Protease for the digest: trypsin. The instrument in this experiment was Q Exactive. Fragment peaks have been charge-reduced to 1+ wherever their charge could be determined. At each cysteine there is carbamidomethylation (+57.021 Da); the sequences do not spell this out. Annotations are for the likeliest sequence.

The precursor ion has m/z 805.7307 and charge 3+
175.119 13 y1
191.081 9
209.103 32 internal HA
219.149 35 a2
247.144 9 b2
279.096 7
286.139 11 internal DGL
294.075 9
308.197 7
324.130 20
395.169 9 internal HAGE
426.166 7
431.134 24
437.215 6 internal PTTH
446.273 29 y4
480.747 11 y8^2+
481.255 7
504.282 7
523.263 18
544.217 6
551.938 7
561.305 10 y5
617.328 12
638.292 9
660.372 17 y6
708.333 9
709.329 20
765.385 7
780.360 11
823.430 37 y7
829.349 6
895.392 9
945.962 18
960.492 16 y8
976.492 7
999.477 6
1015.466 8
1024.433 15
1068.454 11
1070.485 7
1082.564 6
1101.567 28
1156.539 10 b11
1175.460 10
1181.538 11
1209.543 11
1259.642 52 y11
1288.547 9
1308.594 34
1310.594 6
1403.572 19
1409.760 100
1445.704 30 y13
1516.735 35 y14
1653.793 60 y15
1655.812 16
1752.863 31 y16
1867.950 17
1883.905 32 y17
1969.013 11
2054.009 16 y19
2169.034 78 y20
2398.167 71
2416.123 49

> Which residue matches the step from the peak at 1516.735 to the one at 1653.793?
Gap of 137.058 observed, consistent with residue mass 137.059 for histidine (H).

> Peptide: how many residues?
22 amino acid residues.

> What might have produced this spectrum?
{"FVDGLMVHAGEPTTHYVDTAVR": "99%"}

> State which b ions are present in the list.
b2 and b11.

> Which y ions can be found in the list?
y1, y4, y5, y6, y7, y8, y11, y13, y14, y15, y16, y17, y19 and y20.